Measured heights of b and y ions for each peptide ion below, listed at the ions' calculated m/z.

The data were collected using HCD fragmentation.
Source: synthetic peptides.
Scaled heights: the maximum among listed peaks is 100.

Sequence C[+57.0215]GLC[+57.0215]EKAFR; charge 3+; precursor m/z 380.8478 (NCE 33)
393.224, 100 [y3]
405.700, 100 [y6²⁺]
521.319, 66 [y4]
810.393, 51 [y6]
650.362, 47 [y5]
175.119, 46 [y1]
322.187, 37 [y2]
490.753, 22 [y8²⁺]
331.143, 20 [b3]
462.242, 20 [y7²⁺]
218.059, 12 [b2]
261.163, 6 [y4²⁺]
325.685, 2 [y5²⁺]

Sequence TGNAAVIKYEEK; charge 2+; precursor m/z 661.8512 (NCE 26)
809.440, 100 [y6]
908.509, 93 [y7]
979.546, 93 [y8]
582.817, 61 [y10²⁺]
696.356, 50 [y5]
276.155, 49 [y2]
344.156, 48 [b4]
273.119, 45 [b3]
568.261, 43 [y4]
1047.547, 43 [b10]
415.194, 33 [b5]
514.262, 33 [b6]
611.327, 32 [y11²⁺]
1050.583, 31 [y9]
147.113, 22 [y1]
1176.589, 19 [b11]
525.795, 17 [y9²⁺]
627.346, 17 [b7]
405.198, 11 [y3]
918.504, 11 [b9]
159.076, 10 [b2]
490.277, 10 [y8²⁺]
1164.626, 5 [y10]
755.441, 4 [b8]

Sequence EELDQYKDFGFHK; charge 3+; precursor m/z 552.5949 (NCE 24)
642.804, 100 [y10²⁺]
699.346, 80 [y11²⁺]
318.169, 28 [y5²⁺]
521.261, 24 [y8²⁺]
585.291, 24 [y9²⁺]
488.262, 17 [y4]
750.357, 13 [y6]
439.730, 11 [y7²⁺]
259.092, 9 [b2]
635.330, 8 [y5]
763.867, 6 [y12²⁺]
147.113, 4 [y1]
284.172, 3 [y2]
375.682, 3 [y6²⁺]
755.336, 3 [b12²⁺]
244.634, 2 [y4²⁺]
431.240, 2 [y3]
878.452, 1 [y7]
1041.515, 1 [y8]

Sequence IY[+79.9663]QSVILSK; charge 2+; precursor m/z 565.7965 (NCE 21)
357.121, 100 [b2]
774.472, 80 [y7]
234.145, 45 [y2]
460.313, 44 [y4]
646.413, 44 [y6]
1017.502, 44 [y8]
347.229, 43 [y3]
485.180, 30 [b3]
784.364, 25 [b6]
671.280, 20 [b5]
572.212, 16 [b4]
147.113, 15 [y1]
559.381, 14 [y5]
897.448, 14 [b7]
509.254, 3 [y8²⁺]
984.480, 3 [b8]

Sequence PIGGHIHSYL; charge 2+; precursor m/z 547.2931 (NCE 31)
132.102, 100 [y1]
400.214, 94 [b8²⁺]
883.442, 94 [y8]
211.144, 41 [b2]
519.256, 35 [y4]
481.746, 29 [b9²⁺]
498.767, 29 [y9²⁺]
575.330, 29 [b6]
356.698, 24 [b7²⁺]
712.389, 24 [b7]
996.526, 24 [y9]
295.165, 18 [y2]
325.187, 18 [b4]
462.246, 12 [b5]
632.340, 12 [y5]
769.399, 12 [y6]
799.421, 12 [b8]